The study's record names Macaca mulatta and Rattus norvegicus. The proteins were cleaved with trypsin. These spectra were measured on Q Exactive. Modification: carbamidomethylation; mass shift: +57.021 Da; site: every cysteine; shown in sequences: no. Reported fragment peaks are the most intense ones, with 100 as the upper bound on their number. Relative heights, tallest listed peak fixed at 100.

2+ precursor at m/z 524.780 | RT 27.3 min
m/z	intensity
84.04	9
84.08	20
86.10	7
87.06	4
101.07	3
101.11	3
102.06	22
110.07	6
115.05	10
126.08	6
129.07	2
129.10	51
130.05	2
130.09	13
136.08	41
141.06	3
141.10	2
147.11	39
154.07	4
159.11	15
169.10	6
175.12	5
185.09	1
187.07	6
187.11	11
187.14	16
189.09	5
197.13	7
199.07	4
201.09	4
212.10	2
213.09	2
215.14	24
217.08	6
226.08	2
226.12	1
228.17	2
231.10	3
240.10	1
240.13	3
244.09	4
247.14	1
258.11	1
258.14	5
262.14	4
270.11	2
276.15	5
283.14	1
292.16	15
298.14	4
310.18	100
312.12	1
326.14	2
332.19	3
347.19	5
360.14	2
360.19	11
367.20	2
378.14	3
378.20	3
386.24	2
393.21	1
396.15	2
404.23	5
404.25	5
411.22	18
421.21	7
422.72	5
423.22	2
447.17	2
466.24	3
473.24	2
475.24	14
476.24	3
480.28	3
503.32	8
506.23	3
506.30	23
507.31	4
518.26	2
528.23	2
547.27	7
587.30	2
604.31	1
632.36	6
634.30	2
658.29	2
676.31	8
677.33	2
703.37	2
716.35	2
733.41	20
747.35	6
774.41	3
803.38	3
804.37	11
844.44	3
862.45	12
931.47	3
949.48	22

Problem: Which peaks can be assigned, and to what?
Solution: y1 = 147.11; y2 = 276.15; y3 = 404.25; y4 = 503.32; y5 = 632.36; y6 = 733.41; y6++ = 367.20; y7 = 862.45; y8 = 949.48; y8++ = 475.24; b2 = 187.11; y1-H2O = 129.10; y1-NH3 = 130.09; y2-H2O = 258.14; y3-H2O = 386.24; y7-H2O = 844.44; y7-H2O++ = 422.72; y7-NH3++ = 423.22; y8-H2O = 931.47; y8-H2O++ = 466.24; b2-H2O = 169.10; b3-H2O = 298.14; b7-H2O++ = 378.20; a2 = 159.11; int. ETE = 360.14; int. SETE = 447.17; imm. E-H2O = 84.04; imm. K-NH3 = 84.08; imm. K = 101.11; imm. E = 102.06

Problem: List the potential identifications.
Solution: VSETEVKEK (firm)